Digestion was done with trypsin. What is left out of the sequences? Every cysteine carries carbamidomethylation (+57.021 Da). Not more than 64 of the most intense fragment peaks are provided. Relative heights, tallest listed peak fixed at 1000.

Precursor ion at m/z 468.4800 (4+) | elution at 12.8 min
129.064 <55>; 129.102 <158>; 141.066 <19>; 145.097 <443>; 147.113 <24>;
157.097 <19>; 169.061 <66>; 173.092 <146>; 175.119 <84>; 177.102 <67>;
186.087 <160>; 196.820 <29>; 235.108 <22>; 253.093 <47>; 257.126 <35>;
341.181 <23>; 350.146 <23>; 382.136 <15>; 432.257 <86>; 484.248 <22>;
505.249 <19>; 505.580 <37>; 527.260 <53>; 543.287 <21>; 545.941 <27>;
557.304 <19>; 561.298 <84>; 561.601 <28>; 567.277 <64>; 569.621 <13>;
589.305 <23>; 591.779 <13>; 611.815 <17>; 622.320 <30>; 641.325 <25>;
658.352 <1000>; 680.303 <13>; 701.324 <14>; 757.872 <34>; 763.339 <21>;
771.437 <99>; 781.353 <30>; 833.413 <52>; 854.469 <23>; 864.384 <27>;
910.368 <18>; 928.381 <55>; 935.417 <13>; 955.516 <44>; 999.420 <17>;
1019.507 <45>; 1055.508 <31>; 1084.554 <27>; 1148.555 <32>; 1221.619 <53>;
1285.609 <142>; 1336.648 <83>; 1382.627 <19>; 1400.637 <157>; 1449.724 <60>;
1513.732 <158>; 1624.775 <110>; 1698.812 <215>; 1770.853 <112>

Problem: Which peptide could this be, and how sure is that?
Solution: TAGQIDHETM[Oxidation]LPEKER [confident, 99%]

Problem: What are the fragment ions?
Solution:
a2: 145.097
b2: 173.092
y1: 175.119
internal-GQ: 186.087
internal-DH: 253.093
internal-AGQ: 257.126
internal-DHE: 382.136
y3: 432.257
y12³⁺: 505.249
y4-H2O: 543.287
y4: 561.298
y5-NH3: 641.325
y5: 658.352
y6: 771.437
y7-CH4SO: 854.469
b9-H2O: 935.417
y8-CH4SO: 955.516
y9: 1148.555
y10-CH4SO: 1221.619
y11-CH4SO: 1336.648
y11-H2O: 1382.627
y11: 1400.637
y12: 1513.732
y13-NH3: 1624.775
y14: 1698.812

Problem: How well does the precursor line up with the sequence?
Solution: Error +1.0 ppm vs. calculated m/z 468.4795.

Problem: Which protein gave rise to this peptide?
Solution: ATP-dependent 6-phosphofructokinase (SMACR_01314, A0A8S8ZWE2), residues 439 to 454.

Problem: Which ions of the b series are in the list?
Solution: b2.